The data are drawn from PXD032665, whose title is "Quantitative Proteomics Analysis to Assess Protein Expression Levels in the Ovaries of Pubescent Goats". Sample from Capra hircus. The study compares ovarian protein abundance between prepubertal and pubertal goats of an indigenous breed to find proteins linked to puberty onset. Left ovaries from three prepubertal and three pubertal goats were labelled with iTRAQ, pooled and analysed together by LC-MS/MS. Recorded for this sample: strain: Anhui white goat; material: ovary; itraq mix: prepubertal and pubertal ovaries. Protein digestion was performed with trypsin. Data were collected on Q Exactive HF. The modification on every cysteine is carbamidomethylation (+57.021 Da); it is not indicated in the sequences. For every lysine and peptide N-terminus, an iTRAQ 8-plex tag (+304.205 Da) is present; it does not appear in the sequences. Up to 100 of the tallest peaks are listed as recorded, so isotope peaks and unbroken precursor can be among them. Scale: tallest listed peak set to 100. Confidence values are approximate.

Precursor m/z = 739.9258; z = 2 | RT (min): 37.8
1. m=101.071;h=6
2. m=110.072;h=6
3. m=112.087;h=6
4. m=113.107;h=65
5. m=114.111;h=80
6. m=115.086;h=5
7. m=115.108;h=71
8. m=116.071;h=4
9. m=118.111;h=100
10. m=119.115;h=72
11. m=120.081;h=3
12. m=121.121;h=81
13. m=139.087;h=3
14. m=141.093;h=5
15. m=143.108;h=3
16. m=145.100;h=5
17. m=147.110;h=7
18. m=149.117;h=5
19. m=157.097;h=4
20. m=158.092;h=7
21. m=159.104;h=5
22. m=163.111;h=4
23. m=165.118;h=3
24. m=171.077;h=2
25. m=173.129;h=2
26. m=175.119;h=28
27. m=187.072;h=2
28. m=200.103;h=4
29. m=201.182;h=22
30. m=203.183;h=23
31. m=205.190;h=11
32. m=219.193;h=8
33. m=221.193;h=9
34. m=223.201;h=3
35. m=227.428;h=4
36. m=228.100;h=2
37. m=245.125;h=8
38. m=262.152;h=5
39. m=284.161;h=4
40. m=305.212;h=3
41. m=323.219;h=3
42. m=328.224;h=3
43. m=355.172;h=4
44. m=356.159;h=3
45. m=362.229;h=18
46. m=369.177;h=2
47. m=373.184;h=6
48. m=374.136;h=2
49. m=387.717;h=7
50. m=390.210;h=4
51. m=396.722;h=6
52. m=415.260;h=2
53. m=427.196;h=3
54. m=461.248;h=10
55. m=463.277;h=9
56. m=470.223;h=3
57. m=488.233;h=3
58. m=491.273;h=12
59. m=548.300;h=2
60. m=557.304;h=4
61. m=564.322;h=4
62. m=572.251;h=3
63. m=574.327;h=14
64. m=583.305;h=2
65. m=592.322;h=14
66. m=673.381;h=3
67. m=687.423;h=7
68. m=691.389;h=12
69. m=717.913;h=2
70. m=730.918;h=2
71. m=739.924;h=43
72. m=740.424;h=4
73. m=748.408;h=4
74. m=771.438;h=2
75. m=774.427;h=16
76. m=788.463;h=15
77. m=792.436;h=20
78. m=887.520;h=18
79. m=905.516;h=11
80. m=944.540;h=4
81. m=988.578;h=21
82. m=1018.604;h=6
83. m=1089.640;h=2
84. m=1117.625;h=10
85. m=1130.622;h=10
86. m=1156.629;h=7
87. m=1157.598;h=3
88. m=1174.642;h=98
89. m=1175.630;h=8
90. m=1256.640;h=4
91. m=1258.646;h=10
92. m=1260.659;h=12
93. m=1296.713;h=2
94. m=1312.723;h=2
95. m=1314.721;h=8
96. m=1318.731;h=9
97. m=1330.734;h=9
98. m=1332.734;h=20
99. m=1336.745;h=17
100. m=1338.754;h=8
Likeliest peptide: GETVTILAQSR, probability 0.99
Formula: C56[13C]7H111N18[15N]O21
Calculated mass: 1477.8407 Da
Precursor error: -2.5 ppm
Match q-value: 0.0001
Precursor neutral mass: 1477.837 Da
Peak identities:
imm(Q): 101.071
imm(R-NH3): 112.087
tag reporter: 113.107
tag reporter: 114.111
tag reporter: 115.108
tag reporter: 118.111
tag reporter: 119.115
tag reporter: 121.121
y1-NH3+: 158.092
y1+: 175.119
y2-NH3+: 245.125
y2+: 262.152
tag ion: 305.212
int. TIL: 328.224
b1+: 362.229
y3-NH3+: 373.184
y3+: 390.210
y4+: 461.248
a2+: 463.277
b2+: 491.273
y5-NH3+: 557.304
a3+: 564.322
y5+: 574.327
b3+: 592.322
b4-H2O+: 673.381
y6+: 687.423
b4+: 691.389
precursor-H2O++: 730.918
precursor++: 739.924
precursor++ isotope: 740.424
y7-NH3+: 771.438
b5-H2O+: 774.427
y7+: 788.463
b5+: 792.436
y8+: 887.520
b6+: 905.516
y9+: 988.578
b7+: 1018.604
b8+: 1089.640
y10+: 1117.625